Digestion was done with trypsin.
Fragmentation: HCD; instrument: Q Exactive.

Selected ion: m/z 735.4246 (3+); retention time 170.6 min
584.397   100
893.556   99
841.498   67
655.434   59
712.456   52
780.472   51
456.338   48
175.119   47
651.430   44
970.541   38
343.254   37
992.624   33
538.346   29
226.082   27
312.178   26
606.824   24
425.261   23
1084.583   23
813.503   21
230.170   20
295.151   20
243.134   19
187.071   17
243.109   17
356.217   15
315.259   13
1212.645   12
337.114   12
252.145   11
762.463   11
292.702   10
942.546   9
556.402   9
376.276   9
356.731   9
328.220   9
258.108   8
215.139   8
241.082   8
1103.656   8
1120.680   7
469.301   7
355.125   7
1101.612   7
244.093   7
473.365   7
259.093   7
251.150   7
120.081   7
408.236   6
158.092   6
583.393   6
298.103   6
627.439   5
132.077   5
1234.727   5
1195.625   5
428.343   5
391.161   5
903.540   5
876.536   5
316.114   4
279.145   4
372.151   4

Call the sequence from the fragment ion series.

Precursor m/z 735.4246, charge 3+, neutral mass 2203.252 Da.

y series, reading in from the C-terminus, initial value water plus a proton (19.018):
y1 175.119: +156.101 = R
y2 312.178: +137.059 = H
y3 425.261: +113.083 = L/I
y4 538.346: +113.085 = L/I
y5 651.430: +113.084 = L/I
y6 780.472: +129.042 = E
y7 893.556: +113.084 = L/I
y8 992.624: +99.068 = V
y9 1120.680: +128.056 = Q
y10 1234.727: +114.047 = N
Last y -> MH+ (whole peptide): 969.53 = a gap, not read here

Starting from a proton (1.007), the b series reads from the N-terminus:
b1 343.254: +342.247 = L/I with the terminal +229.16
b2 456.338: +113.084 = L/I
b3 584.397: +128.059 = Q
b4 655.434: +71.037 = A
b5 712.456: +57.022 = G
b6 841.498: +129.042 = E
b7 970.541: +129.043 = E
b8 1084.583: +114.042 = N
b9 1212.645: +128.062 = Q

[TMT6plex]-LLQAGEENQVLELLIHR matches; calculated mass 2203.253 Da. These steps cannot tell L from I.

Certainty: secure
Matched peaks:
b3: 584.397
y7: 893.556
b6: 841.498
b4: 655.434
b5: 712.456
y6: 780.472
b2: 456.338
y1: 175.119
y5: 651.430
b7: 970.541
b1: 343.254
y8: 992.624
y4: 538.346
internal EN-18: 226.082
y2: 312.178
y3: 425.261
b8: 1084.583
a6: 813.503
intact tag: 230.170
y2-17: 295.151
internal LE: 243.134
internal GE: 187.071
internal NQ: 243.109
internal LEL: 356.217
a1: 315.259
b9: 1212.645
y6-18: 762.463
a7: 942.546
a3: 556.402
internal AGE: 258.108
internal LE-28: 215.139
internal EE-18: 241.082
y9-17: 1103.656
y9: 1120.680
internal LELL: 469.301
internal EN: 244.093
internal EE: 259.093
internal IH: 251.150
y3-17: 408.236
y1-17: 158.092
internal GEE-18: 298.103
a4: 627.439
y10: 1234.727
b9-17: 1195.625
a2: 428.343
y7-17: 876.536
internal GEE: 316.114
internal ENQ: 372.151